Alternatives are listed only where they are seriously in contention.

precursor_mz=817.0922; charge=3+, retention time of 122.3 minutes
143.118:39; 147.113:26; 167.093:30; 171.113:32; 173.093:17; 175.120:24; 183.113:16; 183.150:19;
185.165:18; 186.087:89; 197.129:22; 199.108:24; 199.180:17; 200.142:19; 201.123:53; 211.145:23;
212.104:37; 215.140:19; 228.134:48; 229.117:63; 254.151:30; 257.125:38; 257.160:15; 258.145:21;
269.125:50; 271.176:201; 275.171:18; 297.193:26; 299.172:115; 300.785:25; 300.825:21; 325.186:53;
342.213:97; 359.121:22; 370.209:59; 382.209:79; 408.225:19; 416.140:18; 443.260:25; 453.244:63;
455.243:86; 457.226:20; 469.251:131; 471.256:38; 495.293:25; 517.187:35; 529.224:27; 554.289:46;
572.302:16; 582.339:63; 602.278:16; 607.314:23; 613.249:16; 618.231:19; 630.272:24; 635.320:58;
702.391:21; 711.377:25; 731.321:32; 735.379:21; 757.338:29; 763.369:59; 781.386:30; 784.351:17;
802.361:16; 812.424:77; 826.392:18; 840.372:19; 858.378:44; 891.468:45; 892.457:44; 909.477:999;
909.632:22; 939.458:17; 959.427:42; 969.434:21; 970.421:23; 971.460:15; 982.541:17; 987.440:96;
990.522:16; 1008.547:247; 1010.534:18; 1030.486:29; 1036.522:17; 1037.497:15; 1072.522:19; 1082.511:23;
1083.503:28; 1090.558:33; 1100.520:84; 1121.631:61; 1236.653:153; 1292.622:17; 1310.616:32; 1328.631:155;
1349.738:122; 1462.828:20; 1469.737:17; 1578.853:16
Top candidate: AGGLATTGNEDILDIVPTEIH[Carbamidomethyl]QK
Posterior probability: 90%
Modifications: carbamidomethylation on H21 | Chemical formula: C105H173N29O38 | Error: +2.1 ppm | Share of listed intensity explained: 73% | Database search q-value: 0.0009 | Organism: Rattus norvegicus | Neutral mass: 2448.255 Da
Fragment assignments: y1 147.113, y2 275.171, y3 469.251, y4 582.339, y5 711.377, y6 812.424, y7 909.477, y7++ 455.243, y8 1008.547, y9 1121.631, y10 1236.653, y11 1349.738, y12 1462.828, b3 186.087, b4 299.172, b5 370.209, b6 471.256, b7 572.302, b11 987.440, b12 1100.520, b14 1328.631, y2-H2O 257.160, y2-NH3 258.145, y7-H2O 891.468, y7-NH3 892.457, b6-H2O 453.244, b7-H2O 554.289, b11-H2O 969.434, b12-H2O 1082.511, b12-NH3 1083.503, b14-H2O 1310.616, a4 271.176, a5 342.213, a6 443.260, a12 1072.522, GL-CO internal 143.118, GL internal 171.113, AT internal 173.093, VP internal 197.129, PT internal 199.108, DI-CO internal 201.123, GGL internal 228.134, DI internal 229.117, NED internal 359.121, GNED internal 416.140, DILD internal 457.226, PTEIH[Carbamidomethyl]Q internal 763.369

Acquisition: Sample organism: Rattus norvegicus. Experimental condition: strain: Sprague-Dawley; material: liver; treatment: none (standard diet alone); dose: 0 mg/kg body weight; medium: standard diet; time: 12 weeks. Digestion enzyme: trypsin. Instrument and fragmentation method: Q Exactive, HCD.